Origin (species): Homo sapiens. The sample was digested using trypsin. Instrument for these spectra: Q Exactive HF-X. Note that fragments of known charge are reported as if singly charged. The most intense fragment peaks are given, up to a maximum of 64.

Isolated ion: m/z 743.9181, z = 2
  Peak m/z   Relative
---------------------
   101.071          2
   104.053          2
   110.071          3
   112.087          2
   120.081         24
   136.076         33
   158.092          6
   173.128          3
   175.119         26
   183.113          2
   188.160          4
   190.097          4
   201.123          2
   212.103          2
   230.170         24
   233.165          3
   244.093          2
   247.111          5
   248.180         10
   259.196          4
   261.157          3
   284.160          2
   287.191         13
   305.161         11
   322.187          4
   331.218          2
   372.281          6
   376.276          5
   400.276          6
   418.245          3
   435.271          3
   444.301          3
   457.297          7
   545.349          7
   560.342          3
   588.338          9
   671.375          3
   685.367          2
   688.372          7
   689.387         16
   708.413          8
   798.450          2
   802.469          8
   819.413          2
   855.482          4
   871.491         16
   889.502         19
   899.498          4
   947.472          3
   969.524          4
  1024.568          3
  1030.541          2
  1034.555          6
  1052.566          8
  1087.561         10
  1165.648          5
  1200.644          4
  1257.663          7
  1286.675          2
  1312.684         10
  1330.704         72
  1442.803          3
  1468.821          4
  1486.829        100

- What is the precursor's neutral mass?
  That works out to 1485.822 Da: (m/z − 1.00728) × 2.

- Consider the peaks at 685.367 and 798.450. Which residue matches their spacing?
  Gap of 113.083 observed, consistent with residue mass 113.084 for leucine or isoleucine (L/I).

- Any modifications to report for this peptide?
  Yes, it is modified: a TMT 6/10/11-plex tag on the N-terminus.

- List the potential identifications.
  [TMT6plex]-GLGMTLSYLFR
Confidence in the match: firm, 99%

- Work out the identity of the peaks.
  104.053 (M immonium), 112.087 (R-NH3 immonium), 120.081 (F immonium), 136.076 (Y immonium), 158.092 (y1-NH3), 173.128 (int(LS-CO)), 175.119 (y1), 183.113 (int(LS-H2O)), 201.123 (int(LS)), 230.170 (tag ion), 233.165 (int(LF-CO)), 259.196 (a1), 261.157 (int(LF)), 287.191 (b1), 305.161 (y2-NH3), 322.187 (y2), 372.281 (a2), 400.276 (b2), 418.245 (y3-NH3), 435.271 (y3), 457.297 (b3), 560.342 (a4), 588.338 (b4), 671.375 (b5-H2O), 685.367 (y5), 689.387 (b5), 798.450 (y6), 802.469 (b6), 871.491 (b7-H2O), 889.502 (b7), 899.498 (y7), 1024.568 (a8), 1030.541 (y8), 1034.555 (b8-H2O), 1052.566 (b8), 1087.561 (y9), 1165.648 (b9), 1200.644 (y10), 1486.829 (prec)

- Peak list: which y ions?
  y1, y2, y3, y5, y6, y7, y8, y9 and y10.

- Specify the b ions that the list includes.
  b1, b2, b3, b4, b5, b6, b7, b8 and b9.